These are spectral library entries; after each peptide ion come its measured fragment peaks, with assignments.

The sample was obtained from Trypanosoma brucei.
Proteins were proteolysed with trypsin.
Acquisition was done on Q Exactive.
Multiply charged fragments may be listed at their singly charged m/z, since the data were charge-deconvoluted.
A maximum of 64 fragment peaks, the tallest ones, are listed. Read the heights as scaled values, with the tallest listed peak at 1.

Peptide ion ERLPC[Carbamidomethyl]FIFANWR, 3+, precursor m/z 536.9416
101.071[0.02]
102.055[0.04] = a1
104.053[0.02]
110.072[0.04]
115.087[0.02]
116.017[0.05]
120.081[0.91] = imm(F)
129.103[0.09]
130.086[0.05]
136.076[0.23]
147.113[0.06]
155.082[0.02]
158.093[0.03] = y1-NH3
159.076[0.02]
159.092[0.05] = imm(W)
167.056[0.08]
173.129[0.04]
175.119[0.22] = y1
187.108[0.02]
191.118[0.02] = b3-H2O^2
197.129[0.04]
199.180[0.04]
201.124[0.05]
210.025[0.03]
215.139[0.08]
233.164[0.05]
239.095[0.04]
243.133[0.04]
248.155[0.02]
281.051[0.03]
286.151[0.02] = b2
299.061[0.48]
307.930[0.03]
314.666[0.02]
328.662[0.02] = b5^2
344.172[0.05] = y2-NH3
359.028[0.02]
381.225[0.02] = b3-H2O
399.235[0.06] = b3
402.246[0.03]
415.034[0.12]
424.721[0.02]
475.240[0.09] = y3
495.302[0.05]
501.312[0.05]
502.210[0.02]
503.296[0.02]
546.279[0.27] = y4
565.310[0.14]
574.332[0.03]
615.293[0.05]
628.321[0.04] = a5
639.303[0.02]
656.318[0.28] = b5
693.347[1.00] = y5
730.318[0.05]
775.392[0.35] = a6
803.388[0.45] = b6
806.429[0.18] = y6
829.385[0.04]
851.495[0.02]
888.471[0.05] = a7
916.465[0.07] = b7
953.504[0.03] = y7
Chance of being right: 99%

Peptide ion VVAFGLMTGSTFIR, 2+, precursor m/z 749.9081
101.072[0.06]
102.056[0.07]
104.053[0.06] = imm(M)
110.072[0.12]
120.081[0.43] = imm(F)
129.103[0.09]
130.086[0.06]
136.076[0.46]
143.118[0.07] = internal-VA-CO
147.113[0.08]
159.113[0.06]
171.077[0.04]
171.113[0.06] = internal-VA
171.150[0.56] = a2
173.128[0.04]
175.120[0.22] = y1
176.108[0.07]
187.144[0.04]
191.118[0.11] = internal-AF-CO
199.145[0.62] = b2
201.124[0.05]
205.098[0.06] = internal-FG
207.113[0.03]
215.139[0.06]
216.099[0.05]
217.082[0.05]
217.137[0.07]
219.113[0.10] = internal-AF
221.129[0.05] = internal-TF-CO
228.134[0.04]
235.108[0.04]
242.150[0.04]
249.124[0.04] = internal-TF
270.181[0.49] = b3
276.135[0.17] = internal-AFG
278.115[0.06]
288.204[0.03] = y2
318.182[0.10] = internal-VAF
361.224[0.07]
372.229[0.04]
375.204[0.09] = internal-VAFG
389.216[0.07] = internal-AFGL
417.250[0.07] = b4
488.290[0.09]
623.351[0.07] = y5
664.360[0.03]
680.374[0.40] = y6
756.395[0.04]
781.422[0.72] = y7
790.425[0.04]
801.353[0.11]
894.444[0.04] = y8-H2O
896.463[0.08]
900.424[0.06]
912.464[1.00] = y8
1025.547[0.26] = y9
1027.540[0.04]
1082.567[0.95] = y10
1228.668[0.10]
1228.681[0.06]
1229.640[0.46] = y11
1300.677[0.56] = y12
1325.728[0.61]
2271.060[0.05]
Chance of being right: 99%

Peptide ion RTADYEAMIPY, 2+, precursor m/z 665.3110
101.071[0.02]
102.056[0.04] = imm(E)
104.053[0.09] = imm(M)
110.072[0.04]
120.081[0.07]
129.103[0.06]
130.066[0.03]
130.087[0.02]
136.076[0.07] = imm(Y)
143.118[0.02]
147.113[0.03]
155.082[0.01]
159.092[0.03]
169.134[0.02]
172.072[0.02]
175.119[0.06]
182.081[0.01] = y1
185.129[0.02]
185.165[0.03]
187.071[0.01] = internal-AD
187.145[0.03]
197.128[0.01]
199.181[0.02]
201.123[0.01]
213.160[0.03]
215.139[0.02]
219.150[0.02]
227.176[0.04]
233.129[0.02]
243.135[0.01]
247.144[0.02]
276.156[0.02]
279.134[1.00] = y2
289.162[0.01]
290.144[0.02]
298.177[0.01]
300.156[0.01]
303.178[0.03]
374.246[0.01]
375.247[0.02]
389.171[0.01]
392.218[0.01] = y3
444.221[0.09] = b4
466.276[0.02]
482.310[0.06]
537.313[0.01]
560.280[0.03]
566.790[0.01]
628.339[0.04]
685.369[0.02]
736.327[0.10] = b6
779.373[0.02] = a7
807.363[0.21] = b7
899.505[0.02]
910.409[0.14] = a8
937.419[0.01]
938.404[0.54] = b8
1005.464[0.04]
1005.478[0.03]
1023.494[0.54] = a9
1025.487[0.02]
1042.469[0.02]
1051.490[0.38] = b9
1099.625[0.02]
Chance of being right: 99%